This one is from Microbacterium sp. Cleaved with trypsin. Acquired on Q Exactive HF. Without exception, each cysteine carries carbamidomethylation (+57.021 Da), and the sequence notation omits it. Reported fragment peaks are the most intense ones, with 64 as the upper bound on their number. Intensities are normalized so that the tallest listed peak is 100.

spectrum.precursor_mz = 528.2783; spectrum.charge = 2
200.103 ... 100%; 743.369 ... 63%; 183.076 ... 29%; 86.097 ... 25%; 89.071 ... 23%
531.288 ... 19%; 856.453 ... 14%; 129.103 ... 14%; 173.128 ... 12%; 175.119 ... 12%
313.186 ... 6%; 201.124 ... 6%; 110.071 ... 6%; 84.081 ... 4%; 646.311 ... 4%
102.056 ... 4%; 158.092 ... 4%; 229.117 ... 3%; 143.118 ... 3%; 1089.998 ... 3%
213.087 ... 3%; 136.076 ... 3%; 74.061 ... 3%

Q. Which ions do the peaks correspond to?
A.
- 86.097: imm L/I
- 102.056: imm E
- 158.092: y1-NH3
- 175.119: y1
- 183.076: b2-NH3
- 200.103: b2
- 213.087: int. PD
- 313.186: b3
- 531.288: y4
- 646.311: y5
- 743.369: y6
- 856.453: y7

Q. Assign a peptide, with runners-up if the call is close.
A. AQLPDVQER (0.99)